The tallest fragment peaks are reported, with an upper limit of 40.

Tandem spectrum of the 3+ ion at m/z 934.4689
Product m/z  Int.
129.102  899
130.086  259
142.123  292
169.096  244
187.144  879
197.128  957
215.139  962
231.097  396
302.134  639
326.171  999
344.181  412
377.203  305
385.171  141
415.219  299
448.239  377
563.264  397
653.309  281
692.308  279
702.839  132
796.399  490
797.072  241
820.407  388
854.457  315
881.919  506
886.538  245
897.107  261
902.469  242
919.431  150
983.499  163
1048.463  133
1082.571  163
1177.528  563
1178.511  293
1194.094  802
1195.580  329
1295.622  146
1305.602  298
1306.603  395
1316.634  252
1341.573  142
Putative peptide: ITEAPASEKEIVEVKEENIEDATEK (99%)
Monoisotopic mass: 2800.3866 Da
Error: -0.6 ppm
Share of listed intensity explained: 71%
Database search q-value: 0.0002
Protein match: High mobility group nucleosome-binding domain-containing protein 5 (HMGN5, P82970)
Order not fixed by the main ion series: I1-T2, P5-E13, N18-I19, T23-K25
Fragment annotation:
- y1-H2O, 129.102
- y1-NH3, 130.086
- internal AP, 169.096
- a2, 187.144
- b2-H2O, 197.128
- b2, 215.139
- internal TE, 231.097
- internal TEA, 302.134
- b3-H2O, 326.171
- b3, 344.181
- y3, 377.203
- internal PASE, 385.171
- b4, 415.219
- y4, 448.239
- y5, 563.264
- y11^2+, 653.309
- y6, 692.308
- y12^2+, 702.839
- y8, 919.431
- y9, 1048.463
- y10, 1177.528
- y21^2+, 1194.094
- y11, 1305.602
- y11 M+1, 1306.603

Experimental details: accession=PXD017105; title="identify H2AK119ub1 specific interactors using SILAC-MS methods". The sample originates from Homo sapiens. The proteins underwent trypsin digestion. Spectra were recorded on Q Exactive using HCD fragmentation.